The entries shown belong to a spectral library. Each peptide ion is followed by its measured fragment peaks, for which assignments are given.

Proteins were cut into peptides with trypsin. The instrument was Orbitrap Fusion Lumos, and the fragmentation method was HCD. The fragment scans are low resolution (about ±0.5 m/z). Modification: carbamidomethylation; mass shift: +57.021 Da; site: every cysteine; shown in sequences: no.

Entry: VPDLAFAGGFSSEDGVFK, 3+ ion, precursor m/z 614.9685
• <177.08, 8>
• <185.03, 9>
• <201.18, 12>
• <213.15, 13>
• <229.18, 11>
• <276.26, 7> = y2-18
• <294.21, 35> = y2
• <300.26, 7>
• <326.18, 25>
• <357.82, 22>
• <386.34, 17>
• <397.28, 37> = a4
• <414.39, 8>
• <416.89, 9>
• <425.44, 10>
• <450.28, 26> = y4
• <451.27, 11>
• <468.22, 16>
• <472.28, 9>
• <496.28, 24> = b5
• <499.35, 10>
• <503.25, 8>
• <516.27, 11>
• <527.35, 15>
• <539.16, 9>
• <544.38, 20>
• <547.32, 7> = y5-18
• <565.35, 32> = y5
• <566.38, 9> = y5 13C
• <570.38, 10>
• <576.17, 10>
• <587.35, 11>
• <597.20, 13>
• <598.35, 16>
• <599.30, 7>
• <643.44, 30> = b6
• <644.41, 16> = b6 13C
• <672.37, 10>
• <676.36, 10> = y6-18
• <686.44, 8> = a7
• <694.39, 41> = y6
• <695.41, 10> = y6 13C
• <711.36, 8>
• <714.43, 10> = b7
• <715.47, 8>
• <727.36, 9>
• <729.40, 19>
• <771.44, 10> = b8
• <781.43, 71> = y7
• <782.39, 28> = y7 13C
• <800.47, 12>
• <815.41, 8>
• <828.48, 37> = b9
• <829.44, 20> = b9 13C
• <832.44, 9>
• <850.48, 11> = y8-18
• <868.46, 100> = y8
• <869.47, 46> = y8 13C
• <870.40, 14>
• <912.48, 8>
• <975.49, 7> = b10
• <1015.54, 10> = y9
• <1016.53, 7> = y9 13C
• <1129.52, 8> = y11
Confidence: 0.99

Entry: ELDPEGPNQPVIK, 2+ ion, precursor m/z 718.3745
• <185.56, 6>
• <197.54, 23>
• <199.43, 15>
• <213.44, 8>
• <215.47, 30> = a2
• <225.44, 24>
• <226.49, 4>
• <227.40, 27>
• <243.36, 7>
• <260.43, 15> = y2
• <284.35, 13>
• <312.39, 4>
• <340.40, 23> = b3-18
• <341.37, 5>
• <342.36, 9> = y3-17
• <358.34, 5> = b3
• <397.37, 7>
• <398.45, 6>
• <399.32, 5>
• <427.13, 4>
• <437.42, 5> = b4-18
• <456.51, 49> = y4
• <457.49, 13> = y4 13C
• <495.40, 5>
• <508.41, 4>
• <512.44, 5>
• <522.17, 6>
• <530.87, 4>
• <531.52, 9>
• <539.97, 62> = y10(2+)
• <540.59, 56>
• <566.45, 6>
• <567.50, 8> = y5-17
• <584.52, 6> = y5
• <593.46, 5>
• <597.43, 5> = y11(2+)
• <598.08, 6>
• <606.39, 7>
• <623.45, 19> = b6-18
• <624.41, 6>
• <698.62, 5> = y6
• <706.57, 7>
• <738.47, 7> = b7
• <795.62, 38> = y7
• <796.58, 18> = y7 13C
• <797.65, 4>
• <819.55, 11>
• <820.51, 4>
• <835.56, 7>
• <852.67, 100> = y8
• <853.55, 52> = y8 13C
• <854.58, 12>
• <932.61, 8>
• <933.57, 4>
• <963.65, 9> = y9-18
• <964.61, 6>
• <981.64, 29> = y9
• <982.61, 16> = y9 13C
• <1061.65, 5> = y10-17
• <1078.70, 71> = y10
• <1079.59, 47> = y10 13C
• <1080.56, 14>
• <1193.69, 17> = y11
• <1194.65, 12> = y11 13C
Confidence: 0.99

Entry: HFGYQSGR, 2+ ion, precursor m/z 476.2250
• <175.04, 3> = y1
• <193.26, 2>
• <212.07, 6>
• <215.10, 2>
• <217.16, 2>
• <240.31, 3>
• <249.16, 2>
• <257.18, 43> = a2
• <258.09, 7>
• <260.19, 9>
• <276.16, 2>
• <285.21, 33> = b2
• <286.22, 4>
• <292.22, 2>
• <302.19, 4> = y3-17
• <324.23, 8> = b3-18
• <330.31, 2>
• <355.55, 2>
• <379.04, 2>
• <383.22, 4>
• <385.18, 2>
• <391.10, 2>
• <400.33, 2>
• <407.96, 2>
• <412.49, 2>
• <413.66, 2>
• <430.41, 3>
• <432.03, 2>
• <436.13, 2>
• <440.64, 3>
• <447.26, 5> = y4
• <448.10, 4>
• <458.59, 6>
• <459.34, 2>
• <461.34, 2>
• <467.41, 13> = prec-18(2+)
• <468.24, 2>
• <478.36, 2>
• <494.31, 2>
• <504.13, 2>
• <505.23, 4> = b4
• <579.28, 1>
• <583.29, 3>
• <605.27, 2>
• <610.39, 9> = y5
• <611.25, 2> = y5 13C
• <633.37, 4> = b5
• <650.31, 2>
• <667.42, 100> = y6
• <668.36, 35> = y6 13C
• <669.23, 2>
• <685.37, 2>
• <702.48, 2>
• <754.87, 2>
• <796.32, 3> = y7-18
• <797.33, 5> = y7-17
• <798.31, 2> = y7-17 13C
• <811.44, 2>
• <813.66, 2>
• <814.42, 84> = y7
• <815.43, 51> = y7 13C
• <816.46, 3>
• <824.55, 3>
• <957.27, 1>
Confidence: 0.99

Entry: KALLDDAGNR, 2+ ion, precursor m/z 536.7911
• <171.09, 9>
• <175.05, 13> = y1
• <183.09, 9> = b2-17
• <186.16, 9>
• <187.15, 13>
• <197.16, 10>
• <199.28, 14>
• <200.16, 17> = b2
• <227.19, 9>
• <281.09, 31>
• <282.08, 10>
• <295.18, 13> = b3-18
• <298.45, 11>
• <299.17, 38>
• <300.11, 10>
• <310.19, 24>
• <311.12, 8>
• <313.23, 13> = b3
• <345.19, 8>
• <359.12, 9>
• <378.48, 14>
• <398.30, 9> = a4
• <408.29, 8> = b4-18
• <415.01, 26>
• <416.02, 13>
• <417.23, 47> = y4
• <418.25, 10> = y4 13C
• <423.27, 10>
• <426.44, 11> = b4
• <431.54, 8>
• <444.37, 11>
• <471.01, 8>
• <472.30, 11>
• <475.28, 11>
• <477.42, 13>
• <478.33, 9>
• <503.18, 13>
• <506.28, 10>
• <515.25, 17> = y5-17
• <518.36, 11>
• <519.35, 30>
• <528.38, 68>
• <532.29, 30> = y5
• <533.26, 9> = y5 13C
• <571.39, 10>
• <627.38, 17>
• <628.39, 10>
• <647.30, 62> = y6
• <648.28, 19> = y6 13C
• <656.37, 13> = b6
• <726.45, 14>
• <750.36, 10>
• <755.44, 19>
• <760.44, 68> = y7
• <761.37, 25> = y7 13C
• <774.47, 12>
• <775.41, 8>
• <873.49, 100> = y8
• <874.48, 46> = y8 13C
• <875.29, 13>
• <887.45, 12>
• <944.51, 82> = y9
• <945.46, 39> = y9 13C
• <954.42, 8>
Confidence: 0.99